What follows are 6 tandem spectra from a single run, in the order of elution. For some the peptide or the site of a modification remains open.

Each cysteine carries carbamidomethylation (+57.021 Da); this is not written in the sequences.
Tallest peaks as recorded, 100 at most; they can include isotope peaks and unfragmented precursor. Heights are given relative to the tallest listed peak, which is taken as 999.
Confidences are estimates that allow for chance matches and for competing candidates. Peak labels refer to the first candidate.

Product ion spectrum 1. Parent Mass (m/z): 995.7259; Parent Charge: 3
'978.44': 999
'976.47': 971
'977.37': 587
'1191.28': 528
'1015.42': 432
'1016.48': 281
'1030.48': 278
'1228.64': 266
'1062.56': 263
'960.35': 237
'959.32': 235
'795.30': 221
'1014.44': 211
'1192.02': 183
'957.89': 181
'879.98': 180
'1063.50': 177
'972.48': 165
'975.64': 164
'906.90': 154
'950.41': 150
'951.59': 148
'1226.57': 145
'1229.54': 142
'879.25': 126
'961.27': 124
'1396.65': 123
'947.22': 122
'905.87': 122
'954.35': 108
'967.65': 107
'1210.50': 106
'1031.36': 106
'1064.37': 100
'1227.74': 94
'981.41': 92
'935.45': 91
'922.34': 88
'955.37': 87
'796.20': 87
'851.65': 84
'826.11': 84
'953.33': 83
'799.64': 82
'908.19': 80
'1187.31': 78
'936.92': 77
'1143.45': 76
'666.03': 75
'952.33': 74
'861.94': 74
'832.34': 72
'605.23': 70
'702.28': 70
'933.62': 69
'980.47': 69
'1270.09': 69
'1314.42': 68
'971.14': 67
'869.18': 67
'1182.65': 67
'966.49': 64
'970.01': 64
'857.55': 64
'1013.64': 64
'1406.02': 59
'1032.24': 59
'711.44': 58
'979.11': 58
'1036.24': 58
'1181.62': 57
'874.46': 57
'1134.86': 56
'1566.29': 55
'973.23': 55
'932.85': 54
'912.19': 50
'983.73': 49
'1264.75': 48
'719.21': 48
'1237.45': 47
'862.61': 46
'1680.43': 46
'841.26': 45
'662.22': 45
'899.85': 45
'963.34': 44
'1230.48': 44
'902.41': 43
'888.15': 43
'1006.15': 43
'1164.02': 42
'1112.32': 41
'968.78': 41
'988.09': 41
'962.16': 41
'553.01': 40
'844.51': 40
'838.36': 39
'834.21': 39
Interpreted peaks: 605.23 -> b7 | 702.28 -> b8 | 795.30 -> y15²⁺ | 826.11 -> y7 or b18²⁺ | 879.25 -> y17²⁺ | 959.32 -> b10 | 978.44 -> y19²⁺ | 1030.48 -> b11 | 1031.36 -> b11 13C | 1062.56 -> y21²⁺ | 1191.28 -> y23²⁺ | 1210.50 -> b13-H2O | 1226.57 -> y24²⁺ | 1228.64 -> b13 | 1229.54 -> b13 13C | 1270.09 -> y25²⁺ | 1396.65 -> b15 | 1406.02 -> b29²⁺
Best match: GSSQSSAPCPAPTPAPASSSSSCCGGGCCR (confidence 90%)
Intensity explained: 31%

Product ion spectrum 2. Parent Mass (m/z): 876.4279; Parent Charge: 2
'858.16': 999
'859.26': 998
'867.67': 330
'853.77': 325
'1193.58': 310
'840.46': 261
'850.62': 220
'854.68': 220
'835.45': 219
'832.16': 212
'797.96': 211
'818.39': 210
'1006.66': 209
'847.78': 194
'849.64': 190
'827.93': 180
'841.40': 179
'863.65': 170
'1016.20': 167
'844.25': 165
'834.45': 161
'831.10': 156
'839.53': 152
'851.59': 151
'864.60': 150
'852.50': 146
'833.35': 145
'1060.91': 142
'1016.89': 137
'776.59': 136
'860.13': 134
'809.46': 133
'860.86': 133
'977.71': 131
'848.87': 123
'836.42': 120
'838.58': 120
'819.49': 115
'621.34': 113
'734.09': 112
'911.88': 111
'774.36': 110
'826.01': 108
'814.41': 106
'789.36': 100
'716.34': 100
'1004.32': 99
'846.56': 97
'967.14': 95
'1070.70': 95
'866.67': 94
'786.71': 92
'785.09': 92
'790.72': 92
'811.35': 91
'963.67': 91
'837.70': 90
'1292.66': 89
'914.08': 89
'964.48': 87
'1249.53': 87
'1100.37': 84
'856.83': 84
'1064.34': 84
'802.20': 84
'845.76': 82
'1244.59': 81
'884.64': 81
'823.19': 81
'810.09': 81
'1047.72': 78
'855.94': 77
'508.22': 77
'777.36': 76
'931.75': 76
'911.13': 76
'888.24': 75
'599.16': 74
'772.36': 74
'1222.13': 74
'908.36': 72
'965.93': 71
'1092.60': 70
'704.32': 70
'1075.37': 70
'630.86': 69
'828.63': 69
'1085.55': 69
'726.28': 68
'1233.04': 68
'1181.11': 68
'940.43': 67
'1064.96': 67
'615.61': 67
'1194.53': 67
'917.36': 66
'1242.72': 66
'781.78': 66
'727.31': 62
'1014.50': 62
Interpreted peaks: 508.22 -> y4 | 621.34 -> y5 | 704.32 -> y12²⁺ | 789.36 -> b8 | 818.39 -> y7-NH3 | 819.49 -> y7-NH3 13C | 835.45 -> y7 | 836.42 -> y7 13C | 867.67 -> precursor-H2O²⁺ | 917.36 -> b9 | 963.67 -> y8 | 1092.60 -> y9 | 1193.58 -> y10 | 1194.53 -> y10 13C | 1244.59 -> b12 | 1292.66 -> y11
Best match: SAGEDVTEKTLLSNCK (confidence 90%)
Intensity explained: 16%

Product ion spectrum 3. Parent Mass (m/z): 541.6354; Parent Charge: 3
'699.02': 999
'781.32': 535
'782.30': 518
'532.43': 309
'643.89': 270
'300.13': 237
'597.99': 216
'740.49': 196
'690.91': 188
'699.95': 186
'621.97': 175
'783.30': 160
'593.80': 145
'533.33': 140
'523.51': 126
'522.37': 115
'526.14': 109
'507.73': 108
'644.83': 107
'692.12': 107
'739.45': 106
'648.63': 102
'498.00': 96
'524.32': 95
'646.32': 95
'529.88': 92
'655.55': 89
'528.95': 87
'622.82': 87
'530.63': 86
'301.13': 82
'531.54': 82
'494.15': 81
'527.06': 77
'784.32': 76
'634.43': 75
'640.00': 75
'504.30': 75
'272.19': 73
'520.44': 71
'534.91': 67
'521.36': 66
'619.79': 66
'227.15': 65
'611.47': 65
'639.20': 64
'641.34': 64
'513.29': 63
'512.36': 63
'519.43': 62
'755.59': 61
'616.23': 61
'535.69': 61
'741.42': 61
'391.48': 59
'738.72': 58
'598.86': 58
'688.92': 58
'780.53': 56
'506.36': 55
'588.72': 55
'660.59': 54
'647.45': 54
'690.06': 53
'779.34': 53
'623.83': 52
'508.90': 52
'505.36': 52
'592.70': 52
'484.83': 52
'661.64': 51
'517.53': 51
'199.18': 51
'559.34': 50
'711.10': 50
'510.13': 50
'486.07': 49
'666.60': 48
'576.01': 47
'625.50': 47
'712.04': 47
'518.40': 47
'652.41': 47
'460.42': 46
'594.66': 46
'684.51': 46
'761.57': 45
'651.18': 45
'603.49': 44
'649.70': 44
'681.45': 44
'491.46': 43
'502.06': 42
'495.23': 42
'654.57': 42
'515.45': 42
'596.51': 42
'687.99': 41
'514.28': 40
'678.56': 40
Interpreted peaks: 494.15 -> y4 | 532.43 -> y9-H2O²⁺ | 621.97 -> b11²⁺ | 641.34 -> y5 | 655.55 -> b6 | 740.49 -> y6 | 741.42 -> y6 13C
Best match: LQGWGLEVVFLSFK (confidence 75%); something else (confidence 25%)

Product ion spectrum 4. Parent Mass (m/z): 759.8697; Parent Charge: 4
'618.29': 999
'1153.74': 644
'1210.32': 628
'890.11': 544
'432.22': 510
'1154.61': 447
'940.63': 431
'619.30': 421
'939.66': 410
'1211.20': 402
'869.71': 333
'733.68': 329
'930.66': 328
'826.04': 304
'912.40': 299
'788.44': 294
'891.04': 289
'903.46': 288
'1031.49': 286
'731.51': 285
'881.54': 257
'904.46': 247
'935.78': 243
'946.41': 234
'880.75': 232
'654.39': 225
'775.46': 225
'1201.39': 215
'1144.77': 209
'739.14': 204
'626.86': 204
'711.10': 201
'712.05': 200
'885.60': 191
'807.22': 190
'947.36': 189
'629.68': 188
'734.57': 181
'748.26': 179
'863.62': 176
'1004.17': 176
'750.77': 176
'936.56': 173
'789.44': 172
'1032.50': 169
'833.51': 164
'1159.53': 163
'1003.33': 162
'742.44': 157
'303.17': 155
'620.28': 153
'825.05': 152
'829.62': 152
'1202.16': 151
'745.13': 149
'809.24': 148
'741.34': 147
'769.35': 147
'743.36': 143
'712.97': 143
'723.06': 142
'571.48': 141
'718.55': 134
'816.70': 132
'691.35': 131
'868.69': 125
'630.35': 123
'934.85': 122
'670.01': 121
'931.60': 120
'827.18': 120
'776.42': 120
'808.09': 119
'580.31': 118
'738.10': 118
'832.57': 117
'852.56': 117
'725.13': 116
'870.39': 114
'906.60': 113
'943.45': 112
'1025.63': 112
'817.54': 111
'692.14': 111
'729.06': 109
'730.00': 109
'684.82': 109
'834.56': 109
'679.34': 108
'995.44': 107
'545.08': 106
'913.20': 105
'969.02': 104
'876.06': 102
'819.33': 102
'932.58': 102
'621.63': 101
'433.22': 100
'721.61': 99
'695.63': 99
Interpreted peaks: 303.17 -> y3 | 432.22 -> y4 | 433.22 -> y4 13C | 580.31 -> a5 or y10²⁺ | 618.29 -> y5 | 619.30 -> y5 13C | 654.39 -> b11²⁺ | 711.10 -> b12²⁺ | 731.51 -> y6 | 775.46 -> b13²⁺ | 788.44 -> y7 | 789.44 -> y7 13C | 819.33 -> b7-H2O | 826.04 -> b14²⁺ | 890.11 -> b15²⁺ | 903.46 -> y8 | 930.66 -> b16-H2O²⁺ | 939.66 -> b16²⁺ | 1031.49 -> y9 | 1032.50 -> y9 13C | 1153.74 -> b20²⁺ | 1159.53 -> y10 | 1210.32 -> b21²⁺
Best match: TVEDYQTLNKDIETQVQQDGLWEAGR (confidence 99%)
Intensity explained: 37%

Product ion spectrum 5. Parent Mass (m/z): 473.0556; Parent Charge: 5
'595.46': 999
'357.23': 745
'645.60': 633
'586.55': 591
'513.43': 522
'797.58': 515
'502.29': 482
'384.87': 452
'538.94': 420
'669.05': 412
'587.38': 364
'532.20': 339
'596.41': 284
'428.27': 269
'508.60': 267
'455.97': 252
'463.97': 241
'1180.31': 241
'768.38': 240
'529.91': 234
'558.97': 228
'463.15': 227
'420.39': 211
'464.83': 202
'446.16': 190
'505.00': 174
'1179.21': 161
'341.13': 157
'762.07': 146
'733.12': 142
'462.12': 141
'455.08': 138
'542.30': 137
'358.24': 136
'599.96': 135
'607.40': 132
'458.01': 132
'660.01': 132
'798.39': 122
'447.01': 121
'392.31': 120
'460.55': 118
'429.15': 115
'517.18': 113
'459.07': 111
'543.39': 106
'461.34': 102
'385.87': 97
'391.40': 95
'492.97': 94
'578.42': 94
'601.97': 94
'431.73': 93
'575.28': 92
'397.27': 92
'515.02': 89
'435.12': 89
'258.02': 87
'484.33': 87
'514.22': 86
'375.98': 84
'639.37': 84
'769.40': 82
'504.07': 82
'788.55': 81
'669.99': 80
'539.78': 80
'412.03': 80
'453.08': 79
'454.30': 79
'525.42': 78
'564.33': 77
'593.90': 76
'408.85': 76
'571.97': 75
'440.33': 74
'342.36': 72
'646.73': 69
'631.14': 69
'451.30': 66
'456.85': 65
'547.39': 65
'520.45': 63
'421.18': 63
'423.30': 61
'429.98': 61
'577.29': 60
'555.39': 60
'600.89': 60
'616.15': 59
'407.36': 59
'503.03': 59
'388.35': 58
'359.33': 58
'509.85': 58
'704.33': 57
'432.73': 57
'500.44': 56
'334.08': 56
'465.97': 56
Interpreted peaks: 357.23 -> y3 | 358.24 -> y3 13C | 384.87 -> y7²⁺ | 420.39 -> y8²⁺ | 428.27 -> y4 | 513.43 -> y9²⁺ | 532.20 -> b13³⁺ | 538.94 -> b9²⁺ | 542.30 -> y5 | 586.55 -> y10²⁺ or b10-H2O²⁺ | 595.46 -> b10²⁺ | 645.60 -> b16³⁺ | 660.01 -> b11-H2O²⁺ | 669.05 -> b11²⁺ | 762.07 -> b12²⁺ | 768.38 -> y7 | 769.40 -> y7 13C | 788.55 -> b13-H2O²⁺ | 797.58 -> b13²⁺
Best match: ESKKEDLVFIFWAPENAPLK (confidence 99%)
Intensity explained: 43%

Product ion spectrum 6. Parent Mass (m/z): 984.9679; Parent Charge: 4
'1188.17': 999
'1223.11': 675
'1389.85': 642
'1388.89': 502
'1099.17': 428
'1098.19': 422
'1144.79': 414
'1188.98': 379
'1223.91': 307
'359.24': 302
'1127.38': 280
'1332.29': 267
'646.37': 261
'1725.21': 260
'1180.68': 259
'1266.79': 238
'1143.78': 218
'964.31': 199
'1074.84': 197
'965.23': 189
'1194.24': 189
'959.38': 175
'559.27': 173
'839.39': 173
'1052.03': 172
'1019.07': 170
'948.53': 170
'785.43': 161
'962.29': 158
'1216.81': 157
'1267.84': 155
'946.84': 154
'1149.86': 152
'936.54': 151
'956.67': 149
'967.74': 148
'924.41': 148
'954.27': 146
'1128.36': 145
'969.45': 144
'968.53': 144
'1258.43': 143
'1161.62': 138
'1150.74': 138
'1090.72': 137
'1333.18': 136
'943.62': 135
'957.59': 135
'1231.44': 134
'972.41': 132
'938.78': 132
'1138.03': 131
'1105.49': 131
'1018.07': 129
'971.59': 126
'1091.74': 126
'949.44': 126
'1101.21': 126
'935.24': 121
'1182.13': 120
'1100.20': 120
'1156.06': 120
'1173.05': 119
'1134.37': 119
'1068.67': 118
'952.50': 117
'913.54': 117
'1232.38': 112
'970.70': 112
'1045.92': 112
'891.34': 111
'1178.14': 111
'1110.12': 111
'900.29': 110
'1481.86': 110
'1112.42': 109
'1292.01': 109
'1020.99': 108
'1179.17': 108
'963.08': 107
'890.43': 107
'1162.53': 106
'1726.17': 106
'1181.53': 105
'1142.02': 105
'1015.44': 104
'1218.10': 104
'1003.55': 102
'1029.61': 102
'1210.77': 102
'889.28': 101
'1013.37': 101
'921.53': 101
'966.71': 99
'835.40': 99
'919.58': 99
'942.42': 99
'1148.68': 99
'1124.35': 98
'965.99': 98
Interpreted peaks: 359.24 -> y3 | 559.27 -> y5 | 646.37 -> y6 | 785.43 -> b6 | 952.50 -> y17²⁺ | 1099.17 -> b18²⁺ | 1161.62 -> y11 | 1162.53 -> y11 13C | 1180.68 -> b19²⁺ | 1231.44 -> b20²⁺ | 1266.79 -> b21²⁺ | 1332.29 -> b22²⁺ | 1388.89 -> b23²⁺ | 1481.86 -> b25²⁺
Best match: TYLLFFPNDEVMHQNLAYYTAMLGEEEASSISPR (confidence 99%)
Intensity explained: 18%

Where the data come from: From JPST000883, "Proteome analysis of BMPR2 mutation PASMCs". Sample source (organism): Mus musculus. The sample: material: pulmonary artery smooth muscle cells; treatment: hypoxia. The enzyme used for digestion was trypsin. For these measurements the instrument was Orbitrap Fusion ETD. Fragments were measured at unit resolution, so match them within 0.5 m/z.